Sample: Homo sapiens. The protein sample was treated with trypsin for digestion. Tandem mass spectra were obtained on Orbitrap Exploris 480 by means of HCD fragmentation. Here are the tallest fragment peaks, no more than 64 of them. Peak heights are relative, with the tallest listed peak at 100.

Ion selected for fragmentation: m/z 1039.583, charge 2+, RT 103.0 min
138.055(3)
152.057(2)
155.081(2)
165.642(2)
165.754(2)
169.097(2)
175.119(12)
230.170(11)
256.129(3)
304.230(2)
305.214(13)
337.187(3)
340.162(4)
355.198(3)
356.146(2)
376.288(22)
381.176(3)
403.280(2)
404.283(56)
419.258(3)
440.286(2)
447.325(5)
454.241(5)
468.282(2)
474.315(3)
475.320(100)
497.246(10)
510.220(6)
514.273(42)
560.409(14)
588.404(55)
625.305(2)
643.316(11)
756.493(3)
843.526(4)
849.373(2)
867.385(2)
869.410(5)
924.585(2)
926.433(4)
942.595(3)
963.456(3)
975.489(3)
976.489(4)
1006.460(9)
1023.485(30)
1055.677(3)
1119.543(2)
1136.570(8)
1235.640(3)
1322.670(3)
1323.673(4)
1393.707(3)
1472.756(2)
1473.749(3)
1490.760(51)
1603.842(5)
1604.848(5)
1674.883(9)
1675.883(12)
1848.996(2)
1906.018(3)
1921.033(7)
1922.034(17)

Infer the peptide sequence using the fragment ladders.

For the precursor at m/z 1039.583 in charge state 2+, the neutral mass is 2077.151 Da.

Take water plus a proton (19.018) as the start and read the y series from the C-terminus:
y1 175.119: +156.101 = R
y(n) 514.273: +339.154 = a gap that this step does not resolve
y(n) 643.316: +129.043 = E
y(n) 869.410: +226.094 = a mass that would fit E + P
y(n) 926.433: +57.023 = G
y(n) 1023.485: +97.052 = P
y(n) 1136.570: +113.085 = L/I
y(n) 1235.640: +99.070 = V
y(n) 1322.670: +87.030 = S
y(n) 1393.707: +71.037 = A
y(n) 1490.760: +97.053 = P
y(n) 1603.842: +113.082 = L/I
y(n) 1674.883: +71.041 = A
From: last y ion; to: whole peptide (MH+); difference: 403.28 = V with the terminal +304.21

The b ions, taken from the N-terminus, build up from a proton (1.007):
b1 404.283: +403.276 = V with the terminal +304.21
b2 475.320: +71.037 = A
b3 588.404: +113.084 = L/I
b5 756.493: +168.089 = a mass that would fit A + P
b6 843.526: +87.033 = S
b7 942.595: +99.069 = V
b8 1055.677: +113.082 = L/I

Sequence with mass gaps: [+304.2071]-VALPASVLPG<gap 226.094>E<gap 339.154>R. L stands for leucine or isoleucine, which have the same mass.

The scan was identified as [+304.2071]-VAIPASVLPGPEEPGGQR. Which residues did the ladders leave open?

226.094 Da is PE, whose residues add up to 226.095.
339.154 Da is PGGQ, whose residues add up to 339.154.
Its calculated mass is 2077.149 Da, and the precursor gives 2077.151.

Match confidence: confident, 99%
Peak identities:
int. PG: 155.081
int. PA: 169.097
y1: 175.119
int. PAS: 256.129
cleaved tag: 305.214
int. PGGQ: 340.162
int. PASV: 355.198
int. PEE: 356.146
a1: 376.288
int. PGPE: 381.176
b1: 404.283
a2: 447.325
int. PASVL: 468.282
b2: 475.320
y5-NH3: 497.246
int. PGPEE: 510.220
y5: 514.273
a3: 560.409
b3: 588.404
y6-H2O: 625.305
y6: 643.316
b5: 756.493
b6: 843.526
y8: 869.410
b7-H2O: 924.585
y9: 926.433
b7: 942.595
y10-NH3: 1006.460
y10: 1023.485
b8: 1055.677
y11-NH3: 1119.543
y11: 1136.570
y12: 1235.640
y13: 1322.670
y13+i: 1323.673
y14: 1393.707
y15-H2O: 1472.756
y15: 1490.760
y16: 1603.842
y16+i: 1604.848
y17: 1674.883
y17+i: 1675.883